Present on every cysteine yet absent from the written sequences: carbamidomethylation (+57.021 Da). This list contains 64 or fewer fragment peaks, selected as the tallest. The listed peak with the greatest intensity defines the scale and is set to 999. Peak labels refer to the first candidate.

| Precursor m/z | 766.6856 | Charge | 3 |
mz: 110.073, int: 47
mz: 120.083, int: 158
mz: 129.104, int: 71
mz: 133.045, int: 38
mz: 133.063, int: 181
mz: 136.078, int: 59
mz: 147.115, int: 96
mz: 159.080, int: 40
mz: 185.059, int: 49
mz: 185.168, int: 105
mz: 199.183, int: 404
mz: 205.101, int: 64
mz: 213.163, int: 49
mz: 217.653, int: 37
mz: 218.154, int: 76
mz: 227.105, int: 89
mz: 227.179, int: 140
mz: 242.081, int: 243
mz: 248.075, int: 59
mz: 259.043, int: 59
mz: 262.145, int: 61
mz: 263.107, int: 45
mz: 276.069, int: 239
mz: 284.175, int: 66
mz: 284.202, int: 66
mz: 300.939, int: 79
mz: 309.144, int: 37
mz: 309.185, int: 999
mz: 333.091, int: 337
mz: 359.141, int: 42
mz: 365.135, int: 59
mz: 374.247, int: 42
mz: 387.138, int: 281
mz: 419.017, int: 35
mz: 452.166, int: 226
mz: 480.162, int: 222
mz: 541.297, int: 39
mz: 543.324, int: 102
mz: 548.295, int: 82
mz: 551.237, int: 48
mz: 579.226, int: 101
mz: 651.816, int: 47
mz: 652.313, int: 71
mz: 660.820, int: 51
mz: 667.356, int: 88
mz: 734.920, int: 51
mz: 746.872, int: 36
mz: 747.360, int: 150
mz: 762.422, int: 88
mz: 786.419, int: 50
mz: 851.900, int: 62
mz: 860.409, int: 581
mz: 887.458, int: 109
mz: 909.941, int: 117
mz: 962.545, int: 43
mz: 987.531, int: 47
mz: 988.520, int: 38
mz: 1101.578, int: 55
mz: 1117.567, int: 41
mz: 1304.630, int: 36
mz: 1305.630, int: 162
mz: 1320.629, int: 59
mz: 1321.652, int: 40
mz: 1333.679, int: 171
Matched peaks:
- 110.073: immonium H
- 120.083: immonium F
- 129.104: y1-H2O
- 133.045: immonium C(cam)
- 136.078: immonium Y
- 147.115: y1
- 248.075: a2
- 276.069: b2
- 284.175: y2
- 333.091: b3
- 365.135: internal-CGF
- 387.138: internal-PEC
- 452.166: a4
- 480.162: b4
- 548.295: y4
- 551.237: a5
- 579.226: b5
- 747.360: y12²⁺
- 762.422: y6
- 851.900: y14-NH3²⁺
- 860.409: y14²⁺
- 909.941: y15²⁺
- 962.545: y8
- 1333.679: y11
Possible identities:
1) DCGFVPECPNCSITLTYHK (99%)
Calculated monoisotopic mass: 2296.9915 Da | Precursor mass error: +18.9 ppm | Explained intensity: 46% | Cleavages seen: 11 of 18

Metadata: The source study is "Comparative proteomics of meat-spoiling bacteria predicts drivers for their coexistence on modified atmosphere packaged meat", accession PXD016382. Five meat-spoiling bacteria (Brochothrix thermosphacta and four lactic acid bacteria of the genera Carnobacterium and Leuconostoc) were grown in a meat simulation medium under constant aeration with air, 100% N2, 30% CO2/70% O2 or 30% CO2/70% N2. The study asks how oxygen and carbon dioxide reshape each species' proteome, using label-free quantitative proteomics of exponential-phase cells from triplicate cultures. The sample: material: bacterial cells; medium: meat simulation medium; time: exponential growth phase. Proteins were digested with trypsin. The peptide ions were fragmented by HCD; the mass spectrometer was Q Exactive HF-X.